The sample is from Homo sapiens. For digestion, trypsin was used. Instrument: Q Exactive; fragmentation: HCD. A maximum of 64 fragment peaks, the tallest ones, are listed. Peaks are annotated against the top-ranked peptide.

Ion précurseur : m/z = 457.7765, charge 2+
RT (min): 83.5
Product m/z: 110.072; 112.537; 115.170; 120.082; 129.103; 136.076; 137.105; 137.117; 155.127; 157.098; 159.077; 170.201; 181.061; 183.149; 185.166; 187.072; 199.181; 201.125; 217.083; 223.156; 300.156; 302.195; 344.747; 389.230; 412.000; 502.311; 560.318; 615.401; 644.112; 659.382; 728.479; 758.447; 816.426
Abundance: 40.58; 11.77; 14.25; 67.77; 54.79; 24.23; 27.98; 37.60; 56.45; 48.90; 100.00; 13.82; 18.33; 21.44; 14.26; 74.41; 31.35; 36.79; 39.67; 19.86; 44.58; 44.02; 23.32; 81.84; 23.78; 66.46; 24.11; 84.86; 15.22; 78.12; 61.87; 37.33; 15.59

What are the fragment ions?
155.13	y1
302.20	y2
389.23	y3
502.31	y4
615.40	y5
728.48	y6
187.07	b2
300.16	b3
137.12	y1-H2O
159.08	a2
201.13	int. LS
120.08	imm(F)

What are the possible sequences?
  DALLLSFK[Label:13C(6)15N(2)] | 0.99